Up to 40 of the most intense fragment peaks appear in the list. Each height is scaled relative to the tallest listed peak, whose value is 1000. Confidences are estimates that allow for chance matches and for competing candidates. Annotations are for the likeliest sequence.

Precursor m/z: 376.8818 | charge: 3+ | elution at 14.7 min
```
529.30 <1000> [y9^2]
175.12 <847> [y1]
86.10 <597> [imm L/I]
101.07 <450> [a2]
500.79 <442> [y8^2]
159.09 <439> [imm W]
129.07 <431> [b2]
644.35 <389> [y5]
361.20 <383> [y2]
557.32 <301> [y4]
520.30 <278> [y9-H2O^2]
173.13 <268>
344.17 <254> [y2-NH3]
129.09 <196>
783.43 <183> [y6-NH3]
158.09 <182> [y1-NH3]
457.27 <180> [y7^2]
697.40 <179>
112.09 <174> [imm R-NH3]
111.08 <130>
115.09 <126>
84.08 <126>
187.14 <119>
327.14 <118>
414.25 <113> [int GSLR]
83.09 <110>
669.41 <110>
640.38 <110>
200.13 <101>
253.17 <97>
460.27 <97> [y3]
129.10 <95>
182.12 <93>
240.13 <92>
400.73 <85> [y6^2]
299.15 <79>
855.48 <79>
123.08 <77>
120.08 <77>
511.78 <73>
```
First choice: AGSLRSPVWR (prob. 99%)
Formula: C50H81N17O13 | Precursor mass error: +3.2 ppm | Matched intensity: 74% | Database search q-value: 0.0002 | Measured neutral mass: 1127.624 Da | Order taken from the database: none

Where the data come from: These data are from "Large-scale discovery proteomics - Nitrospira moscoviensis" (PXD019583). The specimen is from Nitrospira moscoviensis. Sample details: strain: M-1; genome: NZ_CP011801.1; material: cells; medium: NOB mineral salts medium with nitrite; setting: membrane bioreactor, steady state; extract: membrane protein fraction (DDM solubilised). Cleavage enzyme: trypsin. Data were collected on Q Exactive.